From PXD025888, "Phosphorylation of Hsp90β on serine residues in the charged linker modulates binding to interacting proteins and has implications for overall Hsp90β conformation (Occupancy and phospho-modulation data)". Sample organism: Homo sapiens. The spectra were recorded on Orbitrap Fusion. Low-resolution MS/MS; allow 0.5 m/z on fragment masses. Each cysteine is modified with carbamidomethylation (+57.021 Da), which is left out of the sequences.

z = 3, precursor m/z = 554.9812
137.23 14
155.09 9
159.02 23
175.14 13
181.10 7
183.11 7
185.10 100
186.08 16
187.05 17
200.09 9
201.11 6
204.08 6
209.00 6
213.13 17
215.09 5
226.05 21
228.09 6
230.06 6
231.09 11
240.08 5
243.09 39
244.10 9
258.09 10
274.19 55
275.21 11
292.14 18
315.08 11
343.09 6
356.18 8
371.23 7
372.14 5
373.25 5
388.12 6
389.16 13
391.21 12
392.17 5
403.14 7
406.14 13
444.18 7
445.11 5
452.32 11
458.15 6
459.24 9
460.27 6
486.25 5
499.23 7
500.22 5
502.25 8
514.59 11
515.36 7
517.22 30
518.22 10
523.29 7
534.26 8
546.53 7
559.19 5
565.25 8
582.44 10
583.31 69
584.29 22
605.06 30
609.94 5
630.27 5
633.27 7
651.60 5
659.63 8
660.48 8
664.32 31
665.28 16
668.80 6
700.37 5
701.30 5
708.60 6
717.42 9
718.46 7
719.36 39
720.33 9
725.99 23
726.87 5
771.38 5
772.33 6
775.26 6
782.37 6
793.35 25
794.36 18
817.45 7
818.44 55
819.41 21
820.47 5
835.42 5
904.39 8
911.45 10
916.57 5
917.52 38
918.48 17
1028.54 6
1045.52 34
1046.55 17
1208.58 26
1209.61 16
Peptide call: VINQYQVVK(+8)PTAER(+10)
Est. probability: 0.99
Modified residues: a heavy SILAC label on K9 and a heavy SILAC label on R14; Error: -0.1 ppm; Matched intensity: 44%; Cleavages seen: 11 of 13; From protein: Ubiquitin carboxyl-terminal hydrolase 10 (USP10, Q14694); Residues: 772-785; Organism: Homo sapiens; Neutral mass: 1661.922 Da
Peaks accounted for: y1 = 185.10; b2 = 213.13; y5 2+ = 292.14; y8 2+ = 459.24; y4 = 486.25; y9 2+ = 523.29; y5-H2O = 565.25; y5 = 583.31; y5 iso1 = 584.29; y10 2+ = 605.06; y11 2+ = 668.80; y6 = 719.36; y6 iso1 = 720.33; y12 2+ = 725.99; y13 2+ = 782.37; y7 = 818.44; y7 iso1 = 819.41; y8 = 917.52; y8 iso1 = 918.48; y9-NH3 = 1028.54; y9 = 1045.52; y9 iso1 = 1046.55; y10 = 1208.58; y10 iso1 = 1209.61